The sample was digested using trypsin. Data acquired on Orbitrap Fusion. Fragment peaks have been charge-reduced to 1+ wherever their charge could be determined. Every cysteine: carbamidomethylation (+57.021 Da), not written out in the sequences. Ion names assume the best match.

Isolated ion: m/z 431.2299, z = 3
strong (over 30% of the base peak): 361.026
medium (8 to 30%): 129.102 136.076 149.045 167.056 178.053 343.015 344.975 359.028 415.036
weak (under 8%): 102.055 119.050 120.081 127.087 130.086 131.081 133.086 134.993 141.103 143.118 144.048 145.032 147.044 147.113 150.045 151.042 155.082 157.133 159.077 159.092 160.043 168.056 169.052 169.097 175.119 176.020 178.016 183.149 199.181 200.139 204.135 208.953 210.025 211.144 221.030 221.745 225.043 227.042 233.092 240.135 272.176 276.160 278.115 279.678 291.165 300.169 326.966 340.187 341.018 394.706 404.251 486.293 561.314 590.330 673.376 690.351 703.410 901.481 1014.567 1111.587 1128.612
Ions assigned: 136.076 = imm Y, 1014.567 = y(8)+, 175.119 = y(1)+, 673.376 = y(5)+, 901.481 = y(7)+, 279.678 = y(4)++, 1128.612 = y(9)+, 1111.587 = y(9)-NH3+, 278.115 = b(2)+, 394.706 = y(6)++
Putative IDs:
  YNLLDDNLRR: 0.90
Modified residues: none
Elemental formula: C55H90N18O18
Precursor mass error: -0.1 ppm
Intensity explained: 13%
Bonds covered: 7 of 9
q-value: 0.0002
Precursor neutral mass: 1290.668 Da
Order taken from the database: N7-R9